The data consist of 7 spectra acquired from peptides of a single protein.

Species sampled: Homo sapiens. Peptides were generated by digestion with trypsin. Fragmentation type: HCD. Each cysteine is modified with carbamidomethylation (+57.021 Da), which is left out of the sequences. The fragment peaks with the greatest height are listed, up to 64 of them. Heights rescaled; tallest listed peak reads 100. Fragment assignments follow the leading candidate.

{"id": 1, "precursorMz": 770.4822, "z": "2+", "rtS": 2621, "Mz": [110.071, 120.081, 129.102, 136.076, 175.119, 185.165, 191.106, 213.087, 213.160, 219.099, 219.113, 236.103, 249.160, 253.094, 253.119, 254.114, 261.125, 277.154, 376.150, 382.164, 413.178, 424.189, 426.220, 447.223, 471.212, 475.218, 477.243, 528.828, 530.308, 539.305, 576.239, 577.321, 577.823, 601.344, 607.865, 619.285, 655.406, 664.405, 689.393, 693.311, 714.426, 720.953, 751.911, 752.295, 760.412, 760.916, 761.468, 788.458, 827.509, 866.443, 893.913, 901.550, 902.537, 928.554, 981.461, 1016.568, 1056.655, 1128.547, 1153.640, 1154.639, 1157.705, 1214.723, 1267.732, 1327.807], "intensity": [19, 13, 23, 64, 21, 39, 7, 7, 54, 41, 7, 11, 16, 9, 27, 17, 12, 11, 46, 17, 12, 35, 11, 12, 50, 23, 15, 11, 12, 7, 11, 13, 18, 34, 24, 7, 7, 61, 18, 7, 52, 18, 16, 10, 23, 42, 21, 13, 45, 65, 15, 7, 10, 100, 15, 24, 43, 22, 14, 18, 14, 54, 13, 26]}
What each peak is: 175.12 = y1 +R, 530.31 = y5, 601.34 = y6 +A, 714.43 = y7 +L, 827.51 = y8 +I, 928.55 = y9 +T, 1056.66 = y10 +K, 528.83 = y10(2+), 1157.71 = y11 +T, 1214.72 = y12 +G, 607.87 = y12(2+), 1327.81 = y13 +I, 664.41 = y13(2+), 720.95 = y14(2+) +I, 213.16 = b2 +VI, 655.41 = y13-H2O(2+), 185.17 = a2, 761.47 = prec-H2O(2+)
Peptide call: VIIGTKTILANGALR
Estimated probability: 99%

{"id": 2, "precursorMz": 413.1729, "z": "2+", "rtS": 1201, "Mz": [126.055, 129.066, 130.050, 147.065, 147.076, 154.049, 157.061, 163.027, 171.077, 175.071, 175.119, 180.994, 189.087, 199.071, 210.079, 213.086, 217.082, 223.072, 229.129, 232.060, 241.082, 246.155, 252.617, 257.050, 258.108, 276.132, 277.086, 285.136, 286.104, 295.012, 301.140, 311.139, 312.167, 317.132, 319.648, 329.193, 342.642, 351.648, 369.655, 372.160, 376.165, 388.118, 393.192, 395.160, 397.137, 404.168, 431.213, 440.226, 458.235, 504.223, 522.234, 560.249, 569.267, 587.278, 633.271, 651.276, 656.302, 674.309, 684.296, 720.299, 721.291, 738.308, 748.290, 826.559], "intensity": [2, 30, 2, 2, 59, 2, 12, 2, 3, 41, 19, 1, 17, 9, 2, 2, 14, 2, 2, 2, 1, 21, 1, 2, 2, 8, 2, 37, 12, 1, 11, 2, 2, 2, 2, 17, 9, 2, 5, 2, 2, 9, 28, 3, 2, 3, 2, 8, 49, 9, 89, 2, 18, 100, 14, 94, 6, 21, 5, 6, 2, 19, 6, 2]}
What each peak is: 175.12 = y1 +R, 246.16 = y2 +A, 393.19 = y3 +M[Oxidation], 522.23 = y4 +E, 651.28 = y5 +E, 738.31 = y6 +S, 369.66 = y6(2+), 175.07 = b2 +SS, 229.13 = y2-NH3, 329.19 = y3-CH4SO, 376.17 = y3-NH3, 458.24 = y4-CH4SO, 504.22 = y4-H2O, 252.62 = y4-H2O(2+), 587.28 = y5-CH4SO, 633.27 = y5-H2O, 317.13 = y5-H2O(2+), 674.31 = y6-CH4SO, 720.30 = y6-H2O, 157.06 = b2-H2O, 286.10 = b3-H2O, 147.08 = a2, 404.17 = prec-H2O(2+), 189.09 = internal SE-CO, 199.07 = internal SE-H2O, 217.08 = internal SE, 277.09 = internal EM[Oxidation]
Peptide call: SSEEM[Oxidation]AR
Estimated probability: 99%

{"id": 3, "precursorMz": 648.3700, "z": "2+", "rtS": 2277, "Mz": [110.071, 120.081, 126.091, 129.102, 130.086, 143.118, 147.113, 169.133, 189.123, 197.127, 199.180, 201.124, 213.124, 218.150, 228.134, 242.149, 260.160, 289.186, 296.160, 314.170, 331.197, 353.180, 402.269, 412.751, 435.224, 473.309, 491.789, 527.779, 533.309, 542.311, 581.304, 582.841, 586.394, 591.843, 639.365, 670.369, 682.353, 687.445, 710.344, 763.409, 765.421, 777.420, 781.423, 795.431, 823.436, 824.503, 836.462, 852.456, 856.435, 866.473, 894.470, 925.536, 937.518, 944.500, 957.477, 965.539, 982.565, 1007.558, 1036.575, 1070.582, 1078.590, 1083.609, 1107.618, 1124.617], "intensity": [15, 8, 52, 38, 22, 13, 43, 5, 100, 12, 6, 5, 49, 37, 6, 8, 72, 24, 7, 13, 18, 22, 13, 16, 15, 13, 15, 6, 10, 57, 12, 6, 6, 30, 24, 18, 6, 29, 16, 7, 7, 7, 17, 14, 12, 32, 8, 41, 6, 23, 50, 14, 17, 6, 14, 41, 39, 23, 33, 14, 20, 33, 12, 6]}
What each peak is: 147.11 = y1 +K, 218.15 = y2 +A, 289.19 = y3 +A, 402.27 = y4 +L, 473.31 = y5 +A, 586.39 = y6 +L, 687.45 = y7 +T, 824.50 = y8 +H, 412.75 = y8(2+), 925.54 = y9 +T, 982.57 = y10 +G, 491.79 = y10(2+), 1083.61 = y11 +T, 542.31 = y11(2+), 591.84 = y12(2+) +V, 213.12 = b2 +[Acetyl]-AV, 314.17 = b3 +T, 710.34 = b7, 823.44 = b8 +L, 894.47 = b9 +A, 1007.56 = b10 +L, 1078.59 = b11 +A, 129.10 = y1-H2O, 130.09 = y1-NH3, 201.12 = y2-NH3, 965.54 = y10-NH3, 533.31 = y11-H2O(2+), 582.84 = y12-H2O(2+), 296.16 = b3-H2O, 353.18 = b4-H2O, 682.35 = a7, 795.43 = a8, 866.47 = a9, 639.37 = prec-H2O(2+), 110.07 = imm. H
Peptide call: [Acetyl]-AVTGTHTLALAAK
Estimated probability: 99%

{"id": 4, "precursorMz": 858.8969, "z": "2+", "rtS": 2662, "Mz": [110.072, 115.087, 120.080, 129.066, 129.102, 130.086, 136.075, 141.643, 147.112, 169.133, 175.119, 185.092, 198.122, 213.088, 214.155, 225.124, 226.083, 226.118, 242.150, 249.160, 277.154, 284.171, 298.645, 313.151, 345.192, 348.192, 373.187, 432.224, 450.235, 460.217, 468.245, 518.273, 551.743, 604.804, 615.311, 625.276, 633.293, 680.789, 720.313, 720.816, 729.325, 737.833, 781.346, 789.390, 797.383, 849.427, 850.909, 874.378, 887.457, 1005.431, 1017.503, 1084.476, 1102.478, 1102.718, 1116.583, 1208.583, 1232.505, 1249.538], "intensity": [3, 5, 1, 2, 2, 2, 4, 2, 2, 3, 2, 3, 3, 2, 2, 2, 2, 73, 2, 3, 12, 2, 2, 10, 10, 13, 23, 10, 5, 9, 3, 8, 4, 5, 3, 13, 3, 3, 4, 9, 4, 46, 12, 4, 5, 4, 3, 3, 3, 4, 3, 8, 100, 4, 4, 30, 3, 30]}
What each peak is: 147.11 = y1 +K, 284.17 = y2 +H, 518.27 = y4 +SF, 633.29 = y5 +D, 1005.43 = y8 +NEE, 1102.48 = y9 +P, 551.74 = y9(2+), 1249.54 = y10 +F, 625.28 = y10(2+), 737.83 = y12(2+) +PQ, 781.35 = y13(2+) +S, 468.25 = b4, 615.31 = b5 +F, 1084.48 = b9, 129.10 = y1-H2O, 130.09 = y1-NH3, 1232.51 = y10-NH3, 680.79 = y11-NH3(2+), 729.33 = y12-NH3(2+), 225.12 = b2-H2O, 450.24 = b4-H2O, 185.09 = internal SP, 198.12 = internal PQ-CO, 226.12 = internal PQ, 313.15 = internal SPQ, 373.19 = internal PQF, 460.22 = internal SPQF, 110.07 = imm. H, 120.08 = imm. F
Peptide call: [Acetyl]-LSPQFPNEEDSFHK
Estimated probability: 99%

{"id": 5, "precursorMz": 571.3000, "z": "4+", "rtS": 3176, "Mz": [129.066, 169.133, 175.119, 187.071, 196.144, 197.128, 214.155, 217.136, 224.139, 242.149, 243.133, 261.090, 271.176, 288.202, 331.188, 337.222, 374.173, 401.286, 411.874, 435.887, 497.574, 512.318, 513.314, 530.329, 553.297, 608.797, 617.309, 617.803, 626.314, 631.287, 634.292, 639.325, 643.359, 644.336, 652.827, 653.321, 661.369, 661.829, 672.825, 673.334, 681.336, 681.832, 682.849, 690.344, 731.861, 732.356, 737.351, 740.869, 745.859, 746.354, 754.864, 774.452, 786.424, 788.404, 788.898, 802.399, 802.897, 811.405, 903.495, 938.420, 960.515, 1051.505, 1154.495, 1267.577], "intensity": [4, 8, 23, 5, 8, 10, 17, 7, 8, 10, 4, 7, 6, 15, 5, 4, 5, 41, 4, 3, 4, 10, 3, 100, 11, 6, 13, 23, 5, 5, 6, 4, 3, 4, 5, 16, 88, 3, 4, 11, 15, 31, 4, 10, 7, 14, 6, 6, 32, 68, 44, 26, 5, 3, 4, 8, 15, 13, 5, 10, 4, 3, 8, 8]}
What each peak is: 175.12 = y1 +R, 288.20 = y2 +I, 401.29 = y3 +L, 530.33 = y4 +E, 661.37 = y5 +M, 331.19 = y5(2+), 774.45 = y6 +L, 903.50 = y7 +E, 960.52 = y8 +G, 242.15 = b2 +QI, 626.31 = b10(2+), 661.83 = b11(2+) +A, 690.34 = b12(2+) +G, 754.86 = b13(2+) +E, 811.41 = b14(2+) +L, 271.18 = y2-NH3, 512.32 = y4-H2O, 643.36 = y5-H2O, 644.34 = y5-NH3, 224.14 = b2-H2O, 337.22 = b3-H2O, 553.30 = b5-H2O, 617.31 = b10-H2O(2+), 617.80 = b10-NH3(2+), 652.83 = b11-H2O(2+), 653.32 = b11-NH3(2+), 681.34 = b12-H2O(2+), 681.83 = b12-NH3(2+), 745.86 = b13-H2O(2+), 746.35 = b13-NH3(2+), 802.40 = b14-H2O(2+), 802.90 = b14-NH3(2+), 214.16 = a2, 129.07 = internal AG, 187.07 = internal GE, 243.13 = internal EL, 261.09 = internal ME, 374.17 = internal ELM
Peptide call: QIITDHRWSNAGELMELIR
Estimated probability: 99%

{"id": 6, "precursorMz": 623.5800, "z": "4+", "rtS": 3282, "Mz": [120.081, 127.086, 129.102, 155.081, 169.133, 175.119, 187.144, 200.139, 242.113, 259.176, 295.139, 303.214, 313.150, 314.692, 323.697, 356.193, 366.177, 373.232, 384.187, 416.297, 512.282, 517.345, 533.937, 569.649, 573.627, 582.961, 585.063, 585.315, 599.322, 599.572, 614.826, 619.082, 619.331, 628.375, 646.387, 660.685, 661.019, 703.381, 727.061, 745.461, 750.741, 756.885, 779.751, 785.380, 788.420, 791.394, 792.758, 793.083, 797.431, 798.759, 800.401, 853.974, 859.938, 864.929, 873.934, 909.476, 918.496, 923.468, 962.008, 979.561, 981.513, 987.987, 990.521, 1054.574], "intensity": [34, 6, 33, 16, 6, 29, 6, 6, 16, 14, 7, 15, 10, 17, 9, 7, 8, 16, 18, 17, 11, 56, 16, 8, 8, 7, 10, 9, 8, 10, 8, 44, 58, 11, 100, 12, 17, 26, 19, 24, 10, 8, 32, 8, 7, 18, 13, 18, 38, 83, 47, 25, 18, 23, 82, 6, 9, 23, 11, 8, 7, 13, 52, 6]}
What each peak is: 175.12 = y1 +R, 303.21 = y2 +K, 416.30 = y3 +L, 517.35 = y4 +T, 259.18 = y4(2+), 646.39 = y5 +E, 323.70 = y5(2+), 745.46 = y6 +V, 373.23 = y6(2+), 979.56 = y8 +SF, 797.43 = y13(2+), 853.97 = y14(2+) +L, 569.65 = y14(3+), 918.50 = y15(2+) +E, 962.01 = y16(2+) +S, 990.52 = y17(2+) +G, 660.69 = y17(3+), 1054.57 = y18(2+) +K, 703.38 = y18(3+), 727.06 = y19(3+) +A, 750.74 = y20(3+) +A, 779.75 = y21(3+) +S, 585.06 = y21(4+), 798.76 = y22(3+) +G, 599.32 = y22(4+), 155.08 = b2 +PG, 242.11 = b3 +S, 313.15 = b4 +A, 384.19 = b5 +A, 512.28 = b6 +K, 785.38 = b9 +GSE, 756.89 = b15(2+), 800.40 = b16(2+) +S, 533.94 = b16(3+), 873.93 = b17(2+) +F, 582.96 = b17(3+), 923.47 = b18(2+) +V, 987.99 = b19(2+) +E, 200.14 = y3-NH3(2+), 628.38 = y5-H2O, 314.69 = y5-H2O(2+), 788.42 = y13-H2O(2+), 981.51 = y17-H2O(2+), 295.14 = b4-H2O, 366.18 = b5-H2O, 791.39 = b16-H2O(2+), 864.93 = b17-H2O(2+), 127.09 = a2, 356.19 = a5, 619.08 = prec-H2O(4+), 619.33 = prec-NH3(4+), 120.08 = imm. F, 585.32 = y21(4+) 13C, 599.57 = y22(4+) 13C, 661.02 = y17(3+) 13C
Peptide call: PGSAAKGSELSERIESFVETLKR
Estimated probability: 90%

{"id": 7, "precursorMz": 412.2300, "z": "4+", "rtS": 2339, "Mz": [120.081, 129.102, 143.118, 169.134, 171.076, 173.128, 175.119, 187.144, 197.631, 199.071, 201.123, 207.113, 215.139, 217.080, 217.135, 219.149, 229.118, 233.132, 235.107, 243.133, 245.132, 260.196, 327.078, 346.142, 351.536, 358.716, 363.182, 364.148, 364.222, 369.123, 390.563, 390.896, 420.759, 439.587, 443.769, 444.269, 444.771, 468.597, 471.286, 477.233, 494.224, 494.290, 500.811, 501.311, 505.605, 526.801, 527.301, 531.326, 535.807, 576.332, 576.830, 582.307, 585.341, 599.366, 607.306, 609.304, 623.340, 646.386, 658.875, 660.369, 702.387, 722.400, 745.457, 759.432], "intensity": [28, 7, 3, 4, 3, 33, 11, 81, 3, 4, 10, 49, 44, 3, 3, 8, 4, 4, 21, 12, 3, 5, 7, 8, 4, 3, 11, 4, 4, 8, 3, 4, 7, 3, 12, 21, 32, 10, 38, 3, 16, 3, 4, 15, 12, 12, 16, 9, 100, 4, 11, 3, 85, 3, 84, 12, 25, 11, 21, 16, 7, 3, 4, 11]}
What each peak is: 175.12 = y1 +R, 364.22 = y7(2+), 420.76 = y8(2+) +L, 471.29 = y9(2+) +T, 535.81 = y10(2+) +E, 585.34 = y11(2+) +V, 390.56 = y11(3+), 658.88 = y12(2+) +F, 439.59 = y12(3+), 702.39 = y13(2+) +S, 468.60 = y13(3+), 243.13 = b2 +IE, 477.23 = b4 +SF, 582.31 = y6-NH3, 526.80 = y10-H2O(2+), 576.33 = y11-H2O(2+), 576.83 = y11-NH3(2+), 215.14 = a2, 199.07 = internal ES-H2O, 201.12 = internal VE-CO, 207.11 = internal SF-CO, 217.08 = internal ES, 229.12 = internal VE, 235.11 = internal SF, 346.14 = internal ESF-H2O, 364.15 = internal ESF, 120.08 = imm. F, 390.90 = y11(3+) 13C, 527.30 = y10-H2O(2+) 13C
Peptide call: IESFVETLKRGGGPR
Estimated probability: 99%

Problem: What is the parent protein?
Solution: Translation initiation factor eIF2B subunit beta (EIF2B2, P49770).

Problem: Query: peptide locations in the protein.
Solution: PGSAAKGSELSERIESFVETLKR (2-24), IESFVETLKRGGGPR (15-29), SSEEMAR (30-36), QIITDHRWSNAGELMELIR (44-62), VIIGTKTILANGALR (232-246), AVTGTHTLALAAK (247-259), LSPQFPNEEDSFHK (274-287).

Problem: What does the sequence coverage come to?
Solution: Sequence coverage is 27% (96 of 351 residues).